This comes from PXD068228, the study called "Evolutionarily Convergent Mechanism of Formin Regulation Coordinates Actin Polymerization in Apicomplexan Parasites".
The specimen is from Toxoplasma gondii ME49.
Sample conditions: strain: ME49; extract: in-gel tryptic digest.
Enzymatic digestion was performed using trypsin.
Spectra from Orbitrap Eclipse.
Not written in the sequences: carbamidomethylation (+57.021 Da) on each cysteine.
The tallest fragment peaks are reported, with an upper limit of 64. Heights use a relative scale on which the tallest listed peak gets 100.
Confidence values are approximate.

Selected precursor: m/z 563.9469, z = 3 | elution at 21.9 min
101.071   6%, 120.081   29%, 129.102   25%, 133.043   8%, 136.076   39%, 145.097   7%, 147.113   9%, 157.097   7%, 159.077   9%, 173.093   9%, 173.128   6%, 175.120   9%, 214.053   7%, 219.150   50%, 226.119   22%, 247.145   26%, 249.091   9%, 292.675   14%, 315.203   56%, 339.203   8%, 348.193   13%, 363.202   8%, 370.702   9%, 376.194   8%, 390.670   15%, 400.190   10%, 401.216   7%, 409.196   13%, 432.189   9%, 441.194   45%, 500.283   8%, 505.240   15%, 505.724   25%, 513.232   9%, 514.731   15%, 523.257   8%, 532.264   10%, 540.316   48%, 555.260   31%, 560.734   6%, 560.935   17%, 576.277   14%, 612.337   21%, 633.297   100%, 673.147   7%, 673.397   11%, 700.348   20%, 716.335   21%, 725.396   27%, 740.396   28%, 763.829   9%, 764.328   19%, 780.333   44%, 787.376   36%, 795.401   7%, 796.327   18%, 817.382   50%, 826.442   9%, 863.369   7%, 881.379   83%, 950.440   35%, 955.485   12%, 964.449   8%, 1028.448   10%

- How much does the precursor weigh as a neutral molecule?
  (m/z − 1.00728) × 3 = 1688.819 Da.

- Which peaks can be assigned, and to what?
  315.203 is y3, 540.316 is y5, 136.076 is Y immonium, 787.376 is y7, 950.440 is y8, 740.396 is b7, 129.102 is y1-H2O, 612.337 is b6, 700.348 is y6, 159.077 is b2, 370.702 is b7^2+, 147.113 is y1, 133.043 is C(cam) immonium, 339.203 is internal PIQ, 101.071 is Q immonium

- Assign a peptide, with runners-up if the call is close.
  TGDKPIQYSCPQPAK - near certain
Looks chimeric with: VFTM[+15.9949]GAENSR (2+, m/z 564.26): 175.120 is y1, 247.145 is b2, 348.193 is b3, 376.194 is y3, 505.240 is y4, 576.277 is y5, 633.297 is y6, 780.333 is y7, 881.379 is y8, 1028.448 is y9